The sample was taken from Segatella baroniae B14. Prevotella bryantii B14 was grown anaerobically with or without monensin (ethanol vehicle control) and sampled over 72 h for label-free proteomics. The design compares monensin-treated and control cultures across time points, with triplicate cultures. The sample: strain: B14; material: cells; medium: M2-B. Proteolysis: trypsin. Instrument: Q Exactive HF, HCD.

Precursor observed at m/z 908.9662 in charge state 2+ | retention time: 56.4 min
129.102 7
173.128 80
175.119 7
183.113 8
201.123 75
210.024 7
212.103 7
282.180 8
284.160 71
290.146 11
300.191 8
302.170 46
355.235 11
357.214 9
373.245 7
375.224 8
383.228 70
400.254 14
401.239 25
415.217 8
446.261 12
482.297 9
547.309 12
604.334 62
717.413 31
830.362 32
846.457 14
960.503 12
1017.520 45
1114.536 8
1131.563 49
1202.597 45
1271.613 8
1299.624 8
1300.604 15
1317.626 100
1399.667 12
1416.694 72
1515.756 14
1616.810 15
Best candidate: TVTVVDANGNEIGTAS[Formyl]IK
P(correct): 0.85
Competing matches: none
PTMs: formylation on S16
Formula: C76H129N21O30
Precursor mass error: -2.0 ppm
Explained intensity: 91%
Cleavages seen: 14 of 17
Protein match: Putative lipoprotein (PBR_1964, D8DWD4)
Protein positions: 434-451
Species: Segatella baroniae
Measured neutral mass: 1815.918 Da
Residues the ladder does not order: T1-V2, S16-K18
Ion assignments:
129.102 7 y1-18
173.128 80 a2
175.119 7 ?
183.113 8 b2-18
201.123 75 b2
210.024 7 ?
212.103 7 ?
282.180 8 internal-VTV-18
284.160 71 b3-18
290.146 11 ?
300.191 8 internal-VTV
302.170 46 b3
355.235 11 ?
357.214 9 y3-18
373.245 7 a4
375.224 8 y3
383.228 70 b4-18
400.254 14 ?
401.239 25 b4
415.217 8 internal-TVVD
446.261 12 y4
482.297 9 b5-18
547.309 12 y5
604.334 62 y6
717.413 31 y7
830.362 32 ?
846.457 14 y8
960.503 12 y9
1017.520 45 y10
1114.536 8 y11-17
1131.563 49 y11
1202.597 45 y12
1271.613 8 ?
1299.624 8 y13-18
1300.604 15 y13-17
1317.626 100 y13
1399.667 12 y14-17
1416.694 72 y14
1515.756 14 y15
1616.810 15 y16